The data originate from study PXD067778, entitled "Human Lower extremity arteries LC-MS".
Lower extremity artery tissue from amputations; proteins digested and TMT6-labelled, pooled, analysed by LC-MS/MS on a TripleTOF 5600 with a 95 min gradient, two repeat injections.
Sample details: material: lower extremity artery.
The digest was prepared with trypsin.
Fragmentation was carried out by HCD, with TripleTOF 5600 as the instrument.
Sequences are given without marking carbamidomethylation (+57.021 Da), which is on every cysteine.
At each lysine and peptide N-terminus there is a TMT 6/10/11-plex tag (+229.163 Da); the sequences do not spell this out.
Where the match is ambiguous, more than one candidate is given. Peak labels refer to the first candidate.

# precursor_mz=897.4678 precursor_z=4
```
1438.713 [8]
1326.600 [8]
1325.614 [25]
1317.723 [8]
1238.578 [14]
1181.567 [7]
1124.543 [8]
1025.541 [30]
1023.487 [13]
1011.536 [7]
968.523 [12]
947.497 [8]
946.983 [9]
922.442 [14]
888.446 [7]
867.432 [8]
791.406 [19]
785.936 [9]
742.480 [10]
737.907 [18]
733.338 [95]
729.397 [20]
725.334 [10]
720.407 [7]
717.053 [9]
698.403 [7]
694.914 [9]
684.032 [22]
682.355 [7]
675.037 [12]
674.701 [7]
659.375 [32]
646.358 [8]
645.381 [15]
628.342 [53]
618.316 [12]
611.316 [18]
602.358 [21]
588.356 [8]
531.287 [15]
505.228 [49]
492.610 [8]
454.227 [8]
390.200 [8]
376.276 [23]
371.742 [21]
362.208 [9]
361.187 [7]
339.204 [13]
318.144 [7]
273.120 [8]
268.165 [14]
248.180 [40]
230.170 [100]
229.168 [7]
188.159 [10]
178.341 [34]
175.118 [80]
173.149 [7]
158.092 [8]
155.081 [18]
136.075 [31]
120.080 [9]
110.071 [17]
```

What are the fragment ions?
175.118: y1 +R, 361.187: y3 +AD, 531.287: y5 +GI, 628.342: y6 +P, 791.406: y7 +Y, 922.442: y8 +M, 1023.487: y9 +T, 1124.543: y10 +T, 1181.567: y11 +G, 1238.578: y12 +G, 1325.614: y13 +S, 1438.713: y14 +L, 390.200: b1 +C, 505.228: b2 +D, 618.316: b3 +I, 733.338: b4 +D, 737.907: b8²⁺, 968.523: b12²⁺, 1025.541: b13²⁺ +N, 684.032: b13³⁺, 717.053: b14³⁺ +V, 158.092: y1-NH3, 273.120: y2-NH3, 611.316: y6-NH3, 729.397: b8-NH3²⁺, 785.936: b9-NH3²⁺, 362.208: a1, 155.081: internal PG, 268.165: internal PGI, 318.144: internal YPG, 339.204: internal PGIA, 454.227: internal PGIAD, 742.480: internal DIRK, 136.075: imm(Y), 230.170: whole tag

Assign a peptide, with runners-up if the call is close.
CDIDIRKDLYANNVLSGGTTMYPGIADR
Confidence: secure

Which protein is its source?
Actin, aortic smooth muscle (ACTA2, P62736), residues 287 to 314; it is shared, with other genes numbering 2.

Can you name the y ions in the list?
y1, y3, y5, y6, y7, y8, y9, y10, y11, y12, y13 and y14.

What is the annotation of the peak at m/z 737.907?
Identity of m/z 737.907: b8²⁺ - the first 8 residues (CDIDIRKD), charge 2+.